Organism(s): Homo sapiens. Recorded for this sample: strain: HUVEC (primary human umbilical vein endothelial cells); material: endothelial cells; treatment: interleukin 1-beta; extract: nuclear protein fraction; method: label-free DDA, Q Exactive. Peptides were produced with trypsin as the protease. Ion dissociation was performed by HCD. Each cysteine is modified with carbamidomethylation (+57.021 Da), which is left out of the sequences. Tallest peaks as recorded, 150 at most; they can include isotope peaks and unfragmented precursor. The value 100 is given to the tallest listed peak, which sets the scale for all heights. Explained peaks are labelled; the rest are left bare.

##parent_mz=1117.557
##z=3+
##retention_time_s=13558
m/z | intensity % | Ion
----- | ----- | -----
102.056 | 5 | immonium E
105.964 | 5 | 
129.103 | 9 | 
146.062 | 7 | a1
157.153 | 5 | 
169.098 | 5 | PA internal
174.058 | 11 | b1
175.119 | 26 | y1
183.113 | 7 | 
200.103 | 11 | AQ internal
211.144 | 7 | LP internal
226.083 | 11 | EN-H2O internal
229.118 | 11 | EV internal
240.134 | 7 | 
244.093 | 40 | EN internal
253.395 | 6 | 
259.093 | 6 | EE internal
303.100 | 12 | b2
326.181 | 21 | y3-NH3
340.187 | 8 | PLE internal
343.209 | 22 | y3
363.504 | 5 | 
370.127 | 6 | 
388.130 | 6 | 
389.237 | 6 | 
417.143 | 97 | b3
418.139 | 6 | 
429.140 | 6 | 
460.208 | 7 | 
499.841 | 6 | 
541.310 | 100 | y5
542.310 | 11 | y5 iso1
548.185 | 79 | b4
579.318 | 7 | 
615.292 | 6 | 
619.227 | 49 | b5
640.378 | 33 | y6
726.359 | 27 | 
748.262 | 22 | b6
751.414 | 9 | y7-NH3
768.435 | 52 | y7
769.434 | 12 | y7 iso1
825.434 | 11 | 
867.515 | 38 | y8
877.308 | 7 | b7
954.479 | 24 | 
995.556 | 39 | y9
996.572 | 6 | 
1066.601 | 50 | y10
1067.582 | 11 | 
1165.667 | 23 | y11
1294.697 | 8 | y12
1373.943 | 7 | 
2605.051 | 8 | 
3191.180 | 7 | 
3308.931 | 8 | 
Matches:
1. (+42.01)-MENMAEEELLPLEKEEVEVAQVQVPTPAR (confidence 99%)
PTMs: acetylation on the N-terminus | Elemental formula: C144H236N36O51S2 | Protein match: tRNA (guanine(27)-N(2))-dimethyltransferase (TRMT1L, Q7Z2T5) | Taxon: Homo sapiens